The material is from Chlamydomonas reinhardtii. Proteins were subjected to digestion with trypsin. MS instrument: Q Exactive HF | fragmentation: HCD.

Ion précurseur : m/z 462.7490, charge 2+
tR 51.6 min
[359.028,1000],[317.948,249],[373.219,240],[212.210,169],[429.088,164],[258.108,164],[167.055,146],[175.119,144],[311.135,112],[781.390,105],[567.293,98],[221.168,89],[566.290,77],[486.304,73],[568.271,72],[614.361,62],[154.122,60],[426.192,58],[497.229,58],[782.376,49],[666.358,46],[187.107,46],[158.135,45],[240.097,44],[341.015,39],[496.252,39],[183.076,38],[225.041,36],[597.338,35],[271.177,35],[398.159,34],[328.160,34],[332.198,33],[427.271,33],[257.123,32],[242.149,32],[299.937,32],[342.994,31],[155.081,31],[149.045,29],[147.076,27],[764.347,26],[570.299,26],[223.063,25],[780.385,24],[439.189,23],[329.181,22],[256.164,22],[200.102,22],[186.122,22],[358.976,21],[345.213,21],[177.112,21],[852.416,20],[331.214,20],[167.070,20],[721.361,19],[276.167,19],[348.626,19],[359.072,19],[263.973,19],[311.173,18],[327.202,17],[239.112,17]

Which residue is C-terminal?
Arginine (R).

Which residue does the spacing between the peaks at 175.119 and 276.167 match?
The observed gap, 101.048, agrees with the residue mass of threonine (T), 101.048.

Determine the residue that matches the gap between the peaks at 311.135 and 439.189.
Taking the difference yields 128.054, in agreement with glutamine (Q), residue mass 128.059.

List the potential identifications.
1) [Gln->pyro-Glu]-QAQQLPTR - very strong

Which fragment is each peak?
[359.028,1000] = unknown,[317.948,249] = unknown,[373.219,240] = y3,[212.210,169] = unknown,[429.088,164] = unknown,[258.108,164] = unknown,[167.055,146] = unknown,[175.119,144] = y1,[311.135,112] = b3,[781.390,105] = unknown,[567.293,98] = unknown,[221.168,89] = unknown,[566.290,77] = unknown,[486.304,73] = y4,[568.271,72] = unknown,[614.361,62] = y5,[154.122,60] = unknown,[426.192,58] = unknown,[497.229,58] = unknown,[782.376,49] = unknown,[666.358,46] = unknown,[187.107,46] = unknown,[158.135,45] = unknown,[240.097,44] = unknown,[341.015,39] = unknown,[496.252,39] = unknown,[183.076,38] = b2,[225.041,36] = unknown,[597.338,35] = y5-NH3,[271.177,35] = unknown,[398.159,34] = unknown,[328.160,34] = unknown,[332.198,33] = unknown,[427.271,33] = unknown,[257.123,32] = unknown,[242.149,32] = unknown,[299.937,32] = unknown,[342.994,31] = unknown,[155.081,31] = a2,[149.045,29] = unknown,[147.076,27] = unknown,[764.347,26] = unknown,[570.299,26] = unknown,[223.063,25] = unknown,[780.385,24] = unknown,[439.189,23] = b4,[329.181,22] = unknown,[256.164,22] = unknown,[200.102,22] = unknown,[186.122,22] = unknown,[358.976,21] = unknown,[345.213,21] = unknown,[177.112,21] = unknown,[852.416,20] = unknown,[331.214,20] = unknown,[167.070,20] = unknown,[721.361,19] = unknown,[276.167,19] = y2,[348.626,19] = unknown,[359.072,19] = unknown,[263.973,19] = unknown,[311.173,18] = unknown,[327.202,17] = unknown,[239.112,17] = unknown

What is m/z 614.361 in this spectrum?
The peak at m/z 614.361 belongs to y5, i.e. the last 5 residues (QLPTR), charge 1+.

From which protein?
Glyoxal or galactose oxidase (CHLRE_06g278252v5, A0A2K3DP98), residues 145 to 152.

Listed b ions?
b2, b3 and b4.